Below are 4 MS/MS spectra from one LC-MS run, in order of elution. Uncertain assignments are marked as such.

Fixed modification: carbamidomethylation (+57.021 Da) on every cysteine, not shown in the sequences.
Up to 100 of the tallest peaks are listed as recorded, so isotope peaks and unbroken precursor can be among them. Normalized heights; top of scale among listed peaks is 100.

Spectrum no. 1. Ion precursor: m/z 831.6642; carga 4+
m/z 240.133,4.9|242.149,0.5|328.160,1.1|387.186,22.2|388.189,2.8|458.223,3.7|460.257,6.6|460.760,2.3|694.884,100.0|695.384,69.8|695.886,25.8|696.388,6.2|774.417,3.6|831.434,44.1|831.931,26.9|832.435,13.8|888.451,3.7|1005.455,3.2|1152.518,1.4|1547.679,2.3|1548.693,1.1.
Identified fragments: y18++ at 888.45
Call: RDSVIISLHCHNDRGTGIAATELGLM(+15.99)AGADR selected as M+1, very weak or RDSVLISLHCHNDRGTGIAATELGLM(+15.99)AGADR selected as M+1, very weak
I/L variants: identical fragment masses.

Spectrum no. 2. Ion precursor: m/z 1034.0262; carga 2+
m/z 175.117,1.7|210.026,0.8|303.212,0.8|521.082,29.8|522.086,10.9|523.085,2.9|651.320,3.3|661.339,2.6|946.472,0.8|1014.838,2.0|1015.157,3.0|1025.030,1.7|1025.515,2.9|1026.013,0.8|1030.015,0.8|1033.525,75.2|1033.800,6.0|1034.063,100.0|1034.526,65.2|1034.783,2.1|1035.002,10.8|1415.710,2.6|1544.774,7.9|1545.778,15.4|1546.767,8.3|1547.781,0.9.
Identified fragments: y1 at 175.12, y6 at 661.34, y9 at 946.47, y13 at 1415.71, b5 at 651.32, precursor++ at 1033.53
Call: RHEIDQLLDVADAASAWR selected as M+1, weak

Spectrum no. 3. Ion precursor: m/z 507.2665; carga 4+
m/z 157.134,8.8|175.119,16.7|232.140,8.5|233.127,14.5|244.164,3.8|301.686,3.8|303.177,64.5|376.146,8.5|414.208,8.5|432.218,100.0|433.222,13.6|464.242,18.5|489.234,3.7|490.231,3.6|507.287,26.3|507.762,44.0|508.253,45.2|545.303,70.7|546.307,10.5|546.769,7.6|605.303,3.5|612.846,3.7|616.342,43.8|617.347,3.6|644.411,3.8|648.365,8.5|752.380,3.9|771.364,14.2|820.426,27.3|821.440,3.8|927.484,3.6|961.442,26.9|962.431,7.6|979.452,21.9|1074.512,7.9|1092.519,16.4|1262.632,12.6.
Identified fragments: y1 at 175.12, y2 at 232.14, y3 at 303.18, y4 at 432.22, y5 at 545.30, y6 at 616.34, y8 at 820.43, b9 at 979.45, b9++ at 490.23, b10 at 1092.52, b10++ at 546.77, b12 at 1262.63, y4-H2O at 414.21, b9-H2O at 961.44, b9-NH3 at 962.43, b10-H2O at 1074.51, y4 iso1 at 433.22, y5 iso1 at 546.31, y6 iso1 at 617.35
Call: EGVVDHDLNLLGFALEAGR selected as M+1, very strong
Theoretical neutral mass: 2024.0327 Da

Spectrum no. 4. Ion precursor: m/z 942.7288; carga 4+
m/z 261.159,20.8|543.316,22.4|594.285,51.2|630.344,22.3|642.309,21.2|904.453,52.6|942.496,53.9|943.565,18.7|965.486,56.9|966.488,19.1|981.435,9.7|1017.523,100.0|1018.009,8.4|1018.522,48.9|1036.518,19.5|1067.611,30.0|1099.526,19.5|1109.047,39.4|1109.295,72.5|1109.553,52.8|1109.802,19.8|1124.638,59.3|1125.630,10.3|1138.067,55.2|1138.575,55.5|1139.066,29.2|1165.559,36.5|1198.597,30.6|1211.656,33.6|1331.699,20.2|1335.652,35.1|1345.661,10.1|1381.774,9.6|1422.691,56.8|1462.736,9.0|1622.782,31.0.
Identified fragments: y8 at 904.45, y9 at 1017.52, y12 at 1331.70, y13 at 1462.74, y21++ at 1138.07, b9 at 965.49, PGNPLD internal at 594.29, b9 iso1 at 966.49, y9 iso1 at 1018.52, y21++ iso1 at 1138.58, y21++ iso2 at 1139.07
Call: GWKPGNPLDPQTTVGALVDTQQMNTVLSYIEAGHK selected as M+2, weak

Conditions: The analysed material came from Pseudomonas putida KT2440. Recorded for this sample: strain: PaW85 (KT2440 isogenic); material: whole cells; genotype: rluA deletion; medium: M9 glucose + casamino acids; time: mid-log phase. Protease used: trypsin. For these measurements the instrument was LTQ Orbitrap XL.